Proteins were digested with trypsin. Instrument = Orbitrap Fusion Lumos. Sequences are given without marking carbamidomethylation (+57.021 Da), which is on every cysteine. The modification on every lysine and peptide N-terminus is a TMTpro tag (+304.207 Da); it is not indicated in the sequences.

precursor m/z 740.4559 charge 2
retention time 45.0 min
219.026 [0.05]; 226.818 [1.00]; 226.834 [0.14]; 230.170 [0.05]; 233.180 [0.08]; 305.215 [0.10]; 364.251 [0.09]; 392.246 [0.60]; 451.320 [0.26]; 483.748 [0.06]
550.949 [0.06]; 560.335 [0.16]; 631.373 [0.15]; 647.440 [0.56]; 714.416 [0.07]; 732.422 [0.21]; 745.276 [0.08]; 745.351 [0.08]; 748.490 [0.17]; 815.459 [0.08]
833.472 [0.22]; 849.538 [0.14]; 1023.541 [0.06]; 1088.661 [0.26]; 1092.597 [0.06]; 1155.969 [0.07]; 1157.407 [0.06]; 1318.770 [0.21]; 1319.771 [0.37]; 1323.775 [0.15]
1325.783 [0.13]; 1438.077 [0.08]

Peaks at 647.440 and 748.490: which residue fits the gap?
The interval measures 101.050 and matches threonine (T), residue mass 101.048.

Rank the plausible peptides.
1. SPAATTPVK (confident, 99%)

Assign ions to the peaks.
{"whole tag": 305.215, "a1": 364.251, "b1": 392.246, "y1": 451.320, "b3": 560.335, "b4": 631.373, "y3": 647.440, "b5-18": 714.416, "b5": 732.422, "y4": 748.490, "b6-18": 815.459, "b6": 833.472, "y5": 849.538, "y8": 1088.661}

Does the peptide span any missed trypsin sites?
None.

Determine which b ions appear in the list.
b1, b3, b4, b5 and b6.